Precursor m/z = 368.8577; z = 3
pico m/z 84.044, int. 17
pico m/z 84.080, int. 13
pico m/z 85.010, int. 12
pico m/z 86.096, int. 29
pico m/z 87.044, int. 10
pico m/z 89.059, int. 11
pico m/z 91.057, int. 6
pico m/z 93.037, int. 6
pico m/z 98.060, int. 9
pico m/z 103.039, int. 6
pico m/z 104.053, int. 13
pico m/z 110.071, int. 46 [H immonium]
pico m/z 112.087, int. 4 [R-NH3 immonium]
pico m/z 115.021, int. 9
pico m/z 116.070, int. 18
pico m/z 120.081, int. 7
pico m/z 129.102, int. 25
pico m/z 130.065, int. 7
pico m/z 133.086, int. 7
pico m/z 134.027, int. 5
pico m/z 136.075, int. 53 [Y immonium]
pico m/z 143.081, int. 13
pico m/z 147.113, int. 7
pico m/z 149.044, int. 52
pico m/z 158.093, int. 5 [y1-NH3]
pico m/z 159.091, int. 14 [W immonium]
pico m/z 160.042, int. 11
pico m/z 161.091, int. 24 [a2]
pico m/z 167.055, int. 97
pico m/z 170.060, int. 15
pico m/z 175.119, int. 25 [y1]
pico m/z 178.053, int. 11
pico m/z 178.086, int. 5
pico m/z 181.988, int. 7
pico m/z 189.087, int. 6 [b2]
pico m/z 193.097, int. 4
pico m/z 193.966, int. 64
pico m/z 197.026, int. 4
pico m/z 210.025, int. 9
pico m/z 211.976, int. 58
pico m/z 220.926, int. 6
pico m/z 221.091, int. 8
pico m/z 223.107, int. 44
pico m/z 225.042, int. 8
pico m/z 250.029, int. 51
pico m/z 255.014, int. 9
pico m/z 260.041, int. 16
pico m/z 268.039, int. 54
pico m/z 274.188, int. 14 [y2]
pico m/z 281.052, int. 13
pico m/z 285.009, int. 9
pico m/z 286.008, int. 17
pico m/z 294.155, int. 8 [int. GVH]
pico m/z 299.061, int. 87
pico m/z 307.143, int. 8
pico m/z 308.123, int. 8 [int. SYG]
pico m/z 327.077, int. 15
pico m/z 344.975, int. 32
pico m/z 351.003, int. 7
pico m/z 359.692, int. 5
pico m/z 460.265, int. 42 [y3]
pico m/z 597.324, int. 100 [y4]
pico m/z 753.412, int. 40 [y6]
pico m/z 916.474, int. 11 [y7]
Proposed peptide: TSYGVHWVR, probability 99%
Modifications: none; Calculated mass: 1103.5512 Da; Precursor error: +0.0 ppm; Matched intensity: 30%; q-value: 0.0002; Observed mass: 1103.551 Da; Termini: one end was not made by the enzyme

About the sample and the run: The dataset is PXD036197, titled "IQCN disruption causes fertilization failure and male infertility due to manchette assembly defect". The sample is from Mus musculus. Sample conditions: strain: C57BL/6J; material: testis; time: 8 weeks of age; extract: calmodulin immunoprecipitation eluate. The protease used was trypsin. The instrument used was Q Exactive HF. Charge deconvolution was applied to those fragments whose charge was readable.